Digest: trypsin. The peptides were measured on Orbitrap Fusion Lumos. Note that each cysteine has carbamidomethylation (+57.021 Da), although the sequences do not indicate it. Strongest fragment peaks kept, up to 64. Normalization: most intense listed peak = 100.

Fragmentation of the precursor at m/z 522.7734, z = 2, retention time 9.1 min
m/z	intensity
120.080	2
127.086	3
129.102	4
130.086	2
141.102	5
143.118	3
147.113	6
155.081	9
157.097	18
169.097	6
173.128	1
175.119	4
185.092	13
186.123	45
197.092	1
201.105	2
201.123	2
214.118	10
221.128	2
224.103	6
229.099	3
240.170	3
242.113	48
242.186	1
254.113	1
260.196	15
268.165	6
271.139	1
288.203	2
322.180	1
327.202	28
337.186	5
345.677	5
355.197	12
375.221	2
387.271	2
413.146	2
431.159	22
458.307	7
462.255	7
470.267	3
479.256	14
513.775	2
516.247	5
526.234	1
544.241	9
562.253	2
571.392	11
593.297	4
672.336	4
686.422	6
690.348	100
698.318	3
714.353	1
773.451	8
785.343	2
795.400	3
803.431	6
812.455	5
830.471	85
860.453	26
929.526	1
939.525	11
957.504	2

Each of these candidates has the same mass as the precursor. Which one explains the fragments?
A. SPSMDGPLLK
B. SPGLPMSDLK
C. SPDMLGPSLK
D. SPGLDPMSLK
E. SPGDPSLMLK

Answer B: SPGLPMSDLK.

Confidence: confident
Fragment matches:
- int(PG-CO), 127.09
- y1-H2O, 129.10
- y1-NH3, 130.09
- y1, 147.11
- int(PG), 155.08
- a2, 157.10
- b2, 185.09
- int(PM-CO), 201.11
- a3, 214.12
- b3-H2O, 224.10
- int(PM), 229.10
- b3, 242.11
- y2-H2O, 242.19
- y2, 260.20
- int(PGL), 268.17
- a4, 327.20
- b4-H2O, 337.19
- y6^2, 345.68
- b4, 355.20
- y3, 375.22
- int(PMSD), 431.16
- y4, 462.26
- y9^2, 479.26
- int(PMSDL), 544.24
- y5, 593.30
- y6-H2O, 672.34
- y6, 690.35
- b8, 785.34
- y7, 803.43
- y8, 860.45
- y9, 957.50